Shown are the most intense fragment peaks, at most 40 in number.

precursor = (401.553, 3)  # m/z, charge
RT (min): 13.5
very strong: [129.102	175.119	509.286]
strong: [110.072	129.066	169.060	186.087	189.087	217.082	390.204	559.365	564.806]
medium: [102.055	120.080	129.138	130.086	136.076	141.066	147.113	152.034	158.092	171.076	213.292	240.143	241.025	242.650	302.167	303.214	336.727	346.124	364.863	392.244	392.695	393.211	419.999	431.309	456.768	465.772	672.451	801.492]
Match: GQSEEIQKKR (99%)
Formula: C49H87N17O18
Calculated monoisotopic mass: 1201.6415 Da
Intensity explained: 58%
Bond coverage: 8 of 9
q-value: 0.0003
From protein: Large ribosomal subunit protein eL24 (Rpl24, Q8BP67)
Protein's organism: Mus musculus
Observed mass: 1201.637 Da
Ion assignments: immonium E (102.055), a2 (158.092), b2-17 (169.060), y1 (175.119), b2 (186.087), SE-28 internal (189.087), SE internal (217.082), y2 (303.214), y5(2+) (336.727), SEE internal (346.124), y6-18(2+) (392.244), y3 (431.309), y7-18(2+) (456.768), y7(2+) (465.772), y8(2+) (509.286), y4 (559.365), y9-17(2+) (564.806), y5 (672.451), y6 (801.492)

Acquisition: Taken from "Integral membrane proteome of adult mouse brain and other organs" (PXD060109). Derived from Mus musculus. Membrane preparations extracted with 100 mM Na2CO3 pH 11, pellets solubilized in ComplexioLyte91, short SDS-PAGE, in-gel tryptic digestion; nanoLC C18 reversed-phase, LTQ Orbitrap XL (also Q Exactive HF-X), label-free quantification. Sample conditions: genotype: wild type; material: spleen; extract: integral membrane fraction (carbonate-extracted); time: adult. Proteolysis: trypsin.